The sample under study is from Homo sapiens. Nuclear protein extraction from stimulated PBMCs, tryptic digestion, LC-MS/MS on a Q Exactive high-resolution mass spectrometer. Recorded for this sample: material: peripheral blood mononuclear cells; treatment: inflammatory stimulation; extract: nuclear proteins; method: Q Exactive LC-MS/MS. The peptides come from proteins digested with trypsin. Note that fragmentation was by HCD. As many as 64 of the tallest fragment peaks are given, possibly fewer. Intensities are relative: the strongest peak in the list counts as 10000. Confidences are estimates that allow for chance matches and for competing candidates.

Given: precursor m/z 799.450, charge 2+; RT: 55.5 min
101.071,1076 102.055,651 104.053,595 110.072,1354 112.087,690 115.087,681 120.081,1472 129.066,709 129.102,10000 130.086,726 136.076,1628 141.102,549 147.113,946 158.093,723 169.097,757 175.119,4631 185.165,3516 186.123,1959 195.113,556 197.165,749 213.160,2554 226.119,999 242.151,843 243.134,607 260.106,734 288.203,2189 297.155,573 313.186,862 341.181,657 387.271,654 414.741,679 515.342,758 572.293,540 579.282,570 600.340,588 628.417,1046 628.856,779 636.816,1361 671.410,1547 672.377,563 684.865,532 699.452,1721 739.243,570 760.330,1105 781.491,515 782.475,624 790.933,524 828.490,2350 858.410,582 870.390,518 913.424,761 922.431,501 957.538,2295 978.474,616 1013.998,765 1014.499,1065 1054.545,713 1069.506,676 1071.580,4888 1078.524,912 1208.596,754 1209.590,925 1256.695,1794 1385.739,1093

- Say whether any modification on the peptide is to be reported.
  No reportable modification.

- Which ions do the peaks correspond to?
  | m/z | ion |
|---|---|
| 175.119 | y1+ +R |
| 288.203 | y2+ +L |
| 387.271 | y3+ +V |
| 628.417 | y5+ +LQ |
| 699.452 | y6+ +A |
| 828.490 | y7+ +E |
| 957.538 | y8+ +E |
| 1071.580 | y9+ +N |
| 600.340 | y10++ +K |
| 1256.695 | y11+ +G |
| 628.856 | y11++ |
| 1385.739 | y12+ +E |
| 213.160 | b2+ +VL |
| 158.093 | y1-NH3+ |
| 1054.545 | y9-NH3+ |
| 684.865 | y12-NH3++ |
| 185.165 | a2+ |
| 790.933 | parent-NH3++ |
| 186.123 | int. GK |
| 242.151 | int. LQ |
| 243.134 | int. LE |
| 313.186 | int. ALQ |
| 101.071 | imm Q |
| 102.055 | imm E |
| 112.087 | imm R-NH3 |

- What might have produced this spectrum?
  {"VLEGKNEEALQVLR": "confident, 99%"}

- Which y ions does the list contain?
  y1, y2, y3, y5, y6, y7, y8, y9, y10, y11 and y12.

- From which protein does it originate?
  Coiled-coil domain-containing protein 69 (CCDC69, A6NI79), residues 96 to 109.

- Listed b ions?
  b2.

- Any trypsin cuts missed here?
  1, namely after K5.